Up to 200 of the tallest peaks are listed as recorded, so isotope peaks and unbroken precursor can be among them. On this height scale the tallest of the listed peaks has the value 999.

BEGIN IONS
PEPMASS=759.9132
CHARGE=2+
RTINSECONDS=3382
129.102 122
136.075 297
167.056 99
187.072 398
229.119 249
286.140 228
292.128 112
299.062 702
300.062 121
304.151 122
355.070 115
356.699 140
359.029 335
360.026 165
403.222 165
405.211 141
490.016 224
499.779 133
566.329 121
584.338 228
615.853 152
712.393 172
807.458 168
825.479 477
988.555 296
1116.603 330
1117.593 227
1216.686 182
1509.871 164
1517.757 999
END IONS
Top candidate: KNELVQLYQVGEV
Probability: 99%
Chemical formula: C68H111N17O22; Theoretical neutral mass: 1517.8090 Da; Intensity explained: 49%; Bond coverage: 6 of 12; Organism: Homo sapiens; Order not fixed by the main ion series: K1-V5, G11-V13
Labelled peaks:
* 136.075 = immonium Y
* 187.072 = internal GE
* 229.119 = y2-H2O
* 286.140 = y3-H2O
* 292.128 = internal YQ
* 304.151 = y3
* 356.699 = b6 2+
* 403.222 = y4
* 405.211 = internal QLY
* 566.329 = b5-H2O
* 584.338 = b5
* 712.393 = b6
* 807.458 = b7-H2O
* 825.479 = b7
* 988.555 = b8
* 1116.603 = b9

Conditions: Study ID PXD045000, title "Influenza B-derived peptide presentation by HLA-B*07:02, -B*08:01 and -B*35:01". Taxon: Homo sapiens. Enzyme: none (no digestion step). Note that the instrument was Q Exactive.